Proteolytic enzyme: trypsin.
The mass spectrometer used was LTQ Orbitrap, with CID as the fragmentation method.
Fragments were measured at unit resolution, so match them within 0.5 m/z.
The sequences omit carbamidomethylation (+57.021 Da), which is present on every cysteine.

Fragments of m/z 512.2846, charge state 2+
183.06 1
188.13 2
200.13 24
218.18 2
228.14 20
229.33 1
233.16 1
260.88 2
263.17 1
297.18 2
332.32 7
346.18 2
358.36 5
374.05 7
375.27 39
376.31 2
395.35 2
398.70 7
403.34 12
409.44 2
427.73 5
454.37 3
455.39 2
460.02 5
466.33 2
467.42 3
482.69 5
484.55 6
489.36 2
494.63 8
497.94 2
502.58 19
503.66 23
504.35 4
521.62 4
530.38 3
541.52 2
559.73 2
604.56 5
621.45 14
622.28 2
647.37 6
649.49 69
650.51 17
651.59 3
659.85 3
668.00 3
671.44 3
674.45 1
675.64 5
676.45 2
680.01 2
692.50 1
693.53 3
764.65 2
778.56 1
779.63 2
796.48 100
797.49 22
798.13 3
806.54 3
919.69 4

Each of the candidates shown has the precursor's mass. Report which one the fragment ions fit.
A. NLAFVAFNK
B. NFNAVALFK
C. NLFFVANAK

The answer is C. Matched b and y ions stand at 5 for A, 2 for B and 13 for C.

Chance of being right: 0.99
Labelled peaks:
200.13: a2 or y2-H2O
228.14: b2
332.32: y3
358.36: b3-NH3
375.27: b3
376.31: b3 isotope
403.34: y4
502.58: y5
503.66: parent-H2O²⁺
504.35: b4-H2O
621.45: b5
622.28: b5 isotope
649.49: y6
650.51: y6 isotope
692.50: b6
796.48: y7
797.49: y7 isotope
806.54: b7